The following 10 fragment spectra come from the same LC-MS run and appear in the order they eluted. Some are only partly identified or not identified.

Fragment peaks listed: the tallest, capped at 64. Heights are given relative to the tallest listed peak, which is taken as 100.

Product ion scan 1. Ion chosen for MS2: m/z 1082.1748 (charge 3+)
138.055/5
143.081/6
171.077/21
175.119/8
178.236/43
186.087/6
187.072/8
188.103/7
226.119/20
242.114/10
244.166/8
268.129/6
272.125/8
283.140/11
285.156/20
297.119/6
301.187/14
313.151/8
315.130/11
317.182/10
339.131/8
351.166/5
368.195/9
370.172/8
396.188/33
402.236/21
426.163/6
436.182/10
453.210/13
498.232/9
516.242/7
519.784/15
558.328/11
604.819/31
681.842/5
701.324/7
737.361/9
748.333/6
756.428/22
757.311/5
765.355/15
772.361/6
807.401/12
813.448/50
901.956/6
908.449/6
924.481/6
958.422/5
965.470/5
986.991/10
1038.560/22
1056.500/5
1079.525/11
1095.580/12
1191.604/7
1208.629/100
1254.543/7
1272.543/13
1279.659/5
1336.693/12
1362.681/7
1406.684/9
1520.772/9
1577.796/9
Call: unassigned

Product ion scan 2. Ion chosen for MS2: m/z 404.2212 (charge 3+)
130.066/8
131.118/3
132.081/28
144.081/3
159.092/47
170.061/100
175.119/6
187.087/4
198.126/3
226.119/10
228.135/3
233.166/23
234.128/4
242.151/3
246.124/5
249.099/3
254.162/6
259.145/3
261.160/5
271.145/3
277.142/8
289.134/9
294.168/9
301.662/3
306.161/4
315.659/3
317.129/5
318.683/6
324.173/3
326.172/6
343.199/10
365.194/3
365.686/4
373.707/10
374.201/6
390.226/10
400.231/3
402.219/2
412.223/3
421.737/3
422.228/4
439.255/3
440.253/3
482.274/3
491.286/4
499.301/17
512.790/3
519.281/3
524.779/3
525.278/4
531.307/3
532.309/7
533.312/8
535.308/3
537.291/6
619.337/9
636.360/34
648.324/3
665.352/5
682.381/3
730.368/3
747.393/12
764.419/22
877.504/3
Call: WFLQHRPQV (99%)
Bonds covered: 6 of 8
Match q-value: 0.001
Matched peaks: y3 = 343.199, y4 = 499.301, y5 = 636.360, y5^2 = 318.683, y6 = 764.419, y7 = 877.504, y7^2 = 439.255, y8^2 = 512.790, y2-18 = 228.135, y3-17 = 326.172, y4-17 = 482.274, y5-17 = 619.337, y6-17 = 747.393, y6-17^2 = 374.201, a2 = 306.161, int QHR = 422.228, int QHRP = 519.281, int LQHR = 535.308, imm(W) = 159.092

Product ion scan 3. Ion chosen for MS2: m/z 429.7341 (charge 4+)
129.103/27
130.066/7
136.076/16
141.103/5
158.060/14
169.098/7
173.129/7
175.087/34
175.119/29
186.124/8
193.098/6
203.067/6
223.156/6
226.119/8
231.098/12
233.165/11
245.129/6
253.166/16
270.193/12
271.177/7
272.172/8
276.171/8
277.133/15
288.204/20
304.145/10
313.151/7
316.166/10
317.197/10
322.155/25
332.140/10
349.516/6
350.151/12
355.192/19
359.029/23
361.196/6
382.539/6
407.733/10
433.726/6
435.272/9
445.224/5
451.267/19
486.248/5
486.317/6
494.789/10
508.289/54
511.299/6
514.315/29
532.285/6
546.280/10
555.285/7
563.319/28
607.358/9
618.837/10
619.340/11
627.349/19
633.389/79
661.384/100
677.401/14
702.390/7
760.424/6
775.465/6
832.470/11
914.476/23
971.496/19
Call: W[+15.9949]FLQHRPQVGYIR (75%)
Matched peaks: y1 = 175.119, y2 = 288.204, y3 = 451.267, y4 = 508.289, y5 = 607.358, y7 = 832.470, y8^2 = 494.789, y9^2 = 563.319, y10^2 = 627.349, b2 = 350.151, b8^2 = 555.285, y2-18 = 270.193, y2-17 = 271.177, y10-17^2 = 618.837, b2-18 = 332.140, b3-18 = 445.224, b6-18^2 = 433.726, b8-18^2 = 546.280, a1 = 175.087, a2 = 322.155, imm(Y) = 136.076, y10-17^2 isotope = 619.340

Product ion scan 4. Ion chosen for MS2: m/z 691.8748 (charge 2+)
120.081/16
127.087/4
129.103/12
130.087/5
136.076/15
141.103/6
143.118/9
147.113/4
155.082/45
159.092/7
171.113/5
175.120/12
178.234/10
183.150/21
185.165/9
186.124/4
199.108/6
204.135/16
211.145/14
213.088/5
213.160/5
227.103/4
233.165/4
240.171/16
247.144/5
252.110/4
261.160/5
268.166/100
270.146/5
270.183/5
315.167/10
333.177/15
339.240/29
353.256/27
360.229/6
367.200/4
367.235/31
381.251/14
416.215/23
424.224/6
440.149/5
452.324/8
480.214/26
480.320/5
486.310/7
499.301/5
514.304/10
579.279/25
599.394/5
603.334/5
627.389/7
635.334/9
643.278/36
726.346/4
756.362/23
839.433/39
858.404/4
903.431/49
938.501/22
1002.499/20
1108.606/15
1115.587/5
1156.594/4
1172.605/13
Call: LPGLVFLYM[+15.9949]E[+57.0215]K (75%)
Matched peaks: y1 = 147.113, y2 = 333.177, y3 = 480.214, y4 = 643.278, y5 = 756.362, y6 = 903.431, y7 = 1002.499, y8 = 1115.587, y9 = 1172.605, y10^2 = 635.334, b2 = 211.145, b3 = 268.166, b4 = 381.251, b5 = 480.320, b6 = 627.389, y1-18 = 129.103, y1-17 = 130.087, y2-18 = 315.167, y3-64 = 416.215, y4-64 = 579.279, y6-64 = 839.433, y7-64 = 938.501, y9-64 = 1108.606, y10-64^2 = 603.334, a2 = 183.150, a3 = 240.171, a4 = 353.256, a5 = 452.324, a6 = 599.394, int PG-28 = 127.087, int GL-28 = 143.118, int PG = 155.082, int GL = 171.113, int LV-28 = 185.165, int LV = 213.160, int FL-28 = 233.165, int VF = 247.144, int FL = 261.160, int GLV = 270.183, int LVF = 360.229, int PGLV = 367.235, int FLY = 424.224, int PGLVF = 514.304, imm(F) = 120.081, imm(Y) = 136.076

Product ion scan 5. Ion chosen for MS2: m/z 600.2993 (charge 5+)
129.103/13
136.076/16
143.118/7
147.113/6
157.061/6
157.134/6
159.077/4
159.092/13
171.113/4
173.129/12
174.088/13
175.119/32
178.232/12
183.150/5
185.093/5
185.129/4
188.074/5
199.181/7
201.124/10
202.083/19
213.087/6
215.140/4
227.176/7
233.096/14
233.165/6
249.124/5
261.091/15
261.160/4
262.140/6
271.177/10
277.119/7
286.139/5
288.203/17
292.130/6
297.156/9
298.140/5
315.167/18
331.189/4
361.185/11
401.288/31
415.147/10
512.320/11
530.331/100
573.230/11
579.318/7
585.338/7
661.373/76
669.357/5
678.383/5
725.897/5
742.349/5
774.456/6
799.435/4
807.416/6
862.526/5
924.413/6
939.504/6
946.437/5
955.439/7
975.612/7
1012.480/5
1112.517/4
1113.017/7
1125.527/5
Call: NSLFEYQKN[+0.9840]N[+0.9840]KDSHSLTTNIMEILR (30%); NSLFEYQKN[+0.9840]NKDSHSLTTN[+0.9840]IMEILR (20%); NSLFEYQ[+0.9840]KNN[+0.9840]KDSHSLTTNIMEILR (10%); NSLFEYQKNN[+0.9840]KDSHSLTTN[+0.9840]IMEILR (10%)
These differ only in where the modification sits.
Matched peaks for the leading candidate: y1 = 175.119, y2 = 288.203, y3 = 401.288, y4 = 530.331, y5 = 661.373, y5^2 = 331.189, y6 = 774.456, b2 = 202.083, b3 = 315.167, b9 = 1125.527, b19^2 = 1112.517, y2-17 = 271.177, y4-18 = 512.320, b3-18 = 297.156, b3-17 = 298.140, a2 = 174.088, int SL-28 = 173.129, int IL-28 = 199.181, int SL = 201.124, int LT = 215.140, int IL = 227.176, int ME-28 = 233.096, int LF-28 = 233.165, int FE-28 = 249.124, int ME = 261.091, int LF = 261.160, int FE = 277.119, int YQ = 292.130, imm(Y) = 136.076, b19^2 isotope = 1113.017

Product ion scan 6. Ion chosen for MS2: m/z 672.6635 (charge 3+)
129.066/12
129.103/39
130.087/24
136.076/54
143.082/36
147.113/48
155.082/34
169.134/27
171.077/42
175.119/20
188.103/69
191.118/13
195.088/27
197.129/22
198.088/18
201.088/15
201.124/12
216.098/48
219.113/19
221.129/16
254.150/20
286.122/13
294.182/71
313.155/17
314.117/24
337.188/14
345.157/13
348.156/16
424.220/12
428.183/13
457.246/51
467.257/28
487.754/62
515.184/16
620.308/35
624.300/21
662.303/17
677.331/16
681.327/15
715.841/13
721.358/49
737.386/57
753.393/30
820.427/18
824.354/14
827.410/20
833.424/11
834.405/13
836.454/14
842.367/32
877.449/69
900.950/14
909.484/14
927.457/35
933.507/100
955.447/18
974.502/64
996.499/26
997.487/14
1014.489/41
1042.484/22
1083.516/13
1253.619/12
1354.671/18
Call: not identified

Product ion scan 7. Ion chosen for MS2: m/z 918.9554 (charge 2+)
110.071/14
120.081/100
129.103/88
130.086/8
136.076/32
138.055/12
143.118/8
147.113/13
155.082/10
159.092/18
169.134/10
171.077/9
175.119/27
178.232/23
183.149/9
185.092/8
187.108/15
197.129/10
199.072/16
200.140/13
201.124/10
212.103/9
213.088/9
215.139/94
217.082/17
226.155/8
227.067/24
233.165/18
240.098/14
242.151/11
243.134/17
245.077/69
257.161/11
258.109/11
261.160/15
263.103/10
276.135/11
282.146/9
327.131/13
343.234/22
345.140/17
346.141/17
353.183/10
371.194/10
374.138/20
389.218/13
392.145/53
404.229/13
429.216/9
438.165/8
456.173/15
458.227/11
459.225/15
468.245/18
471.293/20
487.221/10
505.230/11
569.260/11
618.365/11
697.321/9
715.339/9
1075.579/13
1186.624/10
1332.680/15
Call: EDFLEQSEQLFGAKPV (99%)
Bonds covered: 8 of 15
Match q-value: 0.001
Matched peaks: y2 = 215.139, y3 = 343.234, y5 = 471.293, y6 = 618.365, y10 = 1075.579, y12 = 1332.680, b2 = 245.077, b3 = 392.145, b4 = 505.230, y2-18 = 197.129, b2-18 = 227.067, b3-18 = 374.138, b4-18 = 487.221, a2 = 217.082, int AK = 200.140, int KP = 226.155, int FL-28 = 233.165, int EQ-18 = 240.098, int QL = 242.151, int LE = 243.134, int GAK = 257.161, int EQ = 258.109, int FL = 261.160, int DF = 263.103, int FGA = 276.135, int EQS-18 = 327.131, int EQS = 345.140, int LEQ-18 = 353.183, int LEQ = 371.194, int QLF = 389.218, int FGAK = 404.229, int LEQS = 458.227, imm(F) = 120.081

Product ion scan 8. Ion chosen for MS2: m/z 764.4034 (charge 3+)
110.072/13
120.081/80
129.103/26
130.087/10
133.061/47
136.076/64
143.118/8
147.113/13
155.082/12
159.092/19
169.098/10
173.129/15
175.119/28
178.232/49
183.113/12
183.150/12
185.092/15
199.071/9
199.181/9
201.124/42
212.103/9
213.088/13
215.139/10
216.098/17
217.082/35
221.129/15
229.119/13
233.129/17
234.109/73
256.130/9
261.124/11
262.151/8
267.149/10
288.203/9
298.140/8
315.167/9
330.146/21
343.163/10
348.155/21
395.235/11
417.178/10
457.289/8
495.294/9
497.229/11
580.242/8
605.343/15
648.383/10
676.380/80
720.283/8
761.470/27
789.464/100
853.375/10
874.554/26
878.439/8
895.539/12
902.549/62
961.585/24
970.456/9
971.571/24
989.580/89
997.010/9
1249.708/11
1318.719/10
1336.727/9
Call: RYTIAALLSPYSYSTTAVVTN (90%)
Bonds covered: 9 of 20
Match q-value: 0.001
Matched peaks: y1 = 133.061, y2 = 234.109, b5 = 605.343, b6 = 676.380, b7 = 789.464, b7^2 = 395.235, b8 = 902.549, b9 = 989.580, b9^2 = 495.294, b11 = 1249.708, b12 = 1336.727, y2-18 = 216.098, y2-17 = 217.082, y3-18 = 315.167, b9-18 = 971.571, b12-18 = 1318.719, a6 = 648.383, a7 = 761.470, a8 = 874.554, a9 = 961.585, int LS-28 = 173.129, int LS-18 = 183.113, int SP = 185.092, int LS = 201.124, int TI = 215.139, int PY-28 = 233.129, int PY = 261.124, int SPY-18 = 330.146, int SPY = 348.155, imm(Y) = 136.076

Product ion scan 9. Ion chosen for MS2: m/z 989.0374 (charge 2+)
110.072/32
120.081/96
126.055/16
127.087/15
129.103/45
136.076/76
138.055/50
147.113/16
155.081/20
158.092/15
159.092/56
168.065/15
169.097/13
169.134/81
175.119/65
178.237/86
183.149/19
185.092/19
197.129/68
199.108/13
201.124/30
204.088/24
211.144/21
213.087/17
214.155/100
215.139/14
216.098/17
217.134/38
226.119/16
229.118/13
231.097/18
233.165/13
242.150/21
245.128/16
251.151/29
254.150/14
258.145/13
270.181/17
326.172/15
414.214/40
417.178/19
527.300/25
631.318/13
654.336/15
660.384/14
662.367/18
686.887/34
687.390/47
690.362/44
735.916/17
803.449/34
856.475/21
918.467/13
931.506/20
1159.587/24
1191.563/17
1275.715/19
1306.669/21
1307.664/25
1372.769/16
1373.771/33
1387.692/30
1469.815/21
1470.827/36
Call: IHYLYLQNNFITELPV (90%)
Bonds covered: 9 of 15
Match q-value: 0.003
Matched peaks: y2 = 215.139, b2 = 251.151, b3 = 414.214, b4 = 527.300, b5 = 690.362, b6 = 803.449, b7 = 931.506, b9 = 1159.587, b10 = 1306.669, y2-18 = 197.129, a5 = 662.367, imm(H) = 110.072, imm(F) = 120.081, imm(Y) = 136.076, b10 isotope = 1307.664

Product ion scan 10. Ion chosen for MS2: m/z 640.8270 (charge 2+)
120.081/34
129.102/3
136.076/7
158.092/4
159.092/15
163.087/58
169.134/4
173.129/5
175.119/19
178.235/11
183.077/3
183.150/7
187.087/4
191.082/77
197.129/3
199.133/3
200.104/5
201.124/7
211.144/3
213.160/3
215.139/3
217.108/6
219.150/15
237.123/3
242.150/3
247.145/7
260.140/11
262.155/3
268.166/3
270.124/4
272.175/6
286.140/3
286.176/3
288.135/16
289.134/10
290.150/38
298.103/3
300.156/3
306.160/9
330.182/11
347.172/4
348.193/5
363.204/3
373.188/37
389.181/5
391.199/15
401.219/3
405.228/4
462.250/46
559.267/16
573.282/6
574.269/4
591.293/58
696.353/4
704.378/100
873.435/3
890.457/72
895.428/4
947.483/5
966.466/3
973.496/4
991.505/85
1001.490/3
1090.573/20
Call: [+43.0058]-FVTWIEGVMR (90%)
Bonds covered: 9 of 9
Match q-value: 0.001
Matched peaks: y1 = 175.119, y2 = 306.160, y3 = 405.228, y4 = 462.250, y5 = 591.293, y6 = 704.378, y7 = 890.457, y8 = 991.505, y9 = 1090.573, b1 = 191.082, b2 = 290.150, b3 = 391.199, y1-17 = 158.092, y2-17 = 289.134, y5-18 = 573.282, y5-17 = 574.269, y7-17 = 873.435, y8-18 = 973.496, b3-18 = 373.188, b4-18 = 559.267, a1 = 163.087, a2 = 262.155, a3 = 363.204, int VT-28 = 173.129, int VT = 201.124, int TW-28 = 260.140, int TW-18 = 270.124, int EGV = 286.140, int TW = 288.135, int IEG = 300.156, int TWI = 401.219, imm(F) = 120.081, imm(W) = 159.092

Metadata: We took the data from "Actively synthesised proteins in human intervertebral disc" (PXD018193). Sample organism: Homo sapiens. Protein digestion was performed with trypsin. Instrument: Orbitrap Fusion Lumos; fragmentation: HCD.